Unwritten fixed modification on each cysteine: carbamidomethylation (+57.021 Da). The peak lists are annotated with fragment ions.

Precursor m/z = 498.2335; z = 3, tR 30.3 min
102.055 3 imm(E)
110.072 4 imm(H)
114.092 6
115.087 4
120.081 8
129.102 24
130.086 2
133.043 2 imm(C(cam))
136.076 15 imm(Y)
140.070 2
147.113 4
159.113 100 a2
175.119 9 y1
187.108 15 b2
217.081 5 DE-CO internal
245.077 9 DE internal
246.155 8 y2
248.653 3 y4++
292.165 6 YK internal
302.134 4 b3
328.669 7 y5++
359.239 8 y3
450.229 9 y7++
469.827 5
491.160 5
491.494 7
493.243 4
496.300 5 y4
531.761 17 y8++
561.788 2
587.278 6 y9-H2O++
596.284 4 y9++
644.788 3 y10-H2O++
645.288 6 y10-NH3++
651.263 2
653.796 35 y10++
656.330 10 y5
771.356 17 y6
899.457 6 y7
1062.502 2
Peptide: SVDEYKDCHLAR (99%)
Formula: C62H97N19O22S
Calculated mass: 1491.6776 Da
Bonds covered: 10 of 11
Observed mass: 1491.679 Da
Order taken from the database: S1-V2

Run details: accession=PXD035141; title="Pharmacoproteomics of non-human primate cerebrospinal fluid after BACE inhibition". The biological material was derived from Macaca mulatta. The sample: material: cerebrospinal fluid. enzyme=trypsin. Fragmentation by HCD; spectra measured on Q Exactive.